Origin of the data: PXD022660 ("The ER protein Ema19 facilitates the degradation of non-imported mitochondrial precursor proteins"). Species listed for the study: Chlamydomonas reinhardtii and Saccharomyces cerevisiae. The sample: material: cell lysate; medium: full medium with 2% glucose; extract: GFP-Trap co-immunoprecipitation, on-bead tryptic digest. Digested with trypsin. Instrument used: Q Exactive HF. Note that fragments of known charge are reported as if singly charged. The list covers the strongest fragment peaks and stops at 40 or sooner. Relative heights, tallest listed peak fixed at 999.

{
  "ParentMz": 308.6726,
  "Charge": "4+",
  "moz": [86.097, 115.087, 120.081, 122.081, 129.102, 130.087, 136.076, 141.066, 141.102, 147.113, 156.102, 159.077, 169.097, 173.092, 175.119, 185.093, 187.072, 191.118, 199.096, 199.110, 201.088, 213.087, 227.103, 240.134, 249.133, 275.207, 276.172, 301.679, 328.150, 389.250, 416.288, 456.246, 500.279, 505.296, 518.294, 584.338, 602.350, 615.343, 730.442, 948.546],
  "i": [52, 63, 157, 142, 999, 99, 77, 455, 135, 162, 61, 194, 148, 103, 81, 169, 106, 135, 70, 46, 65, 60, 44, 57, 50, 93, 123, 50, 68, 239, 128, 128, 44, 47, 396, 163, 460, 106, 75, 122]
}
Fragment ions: 120.08 (Imm-F); 129.10 (y1-H2O); 130.09 (y1-NH3); 147.11 (y1); 159.08 (a2); 187.07 (b2); 275.21 (y2); 301.68 (y5²⁺); 328.15 (internal PTE); 456.25 (internal KPTE); 505.30 (y4); 584.34 (y5-H2O); 602.35 (y5); 730.44 (y6); 948.55 (y8)
Hits: {"ADPAFKPTEKK": 0.99}
Chemical formula: C56H90N14O17 | Explained intensity: 49% | Cleavages seen: 7 of 10 | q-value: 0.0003 | Protein's organism: Saccharomyces cerevisiae | Neutral mass: 1230.661 Da | Residues the ladder does not order: A1-D2, A4-F5, T8-E9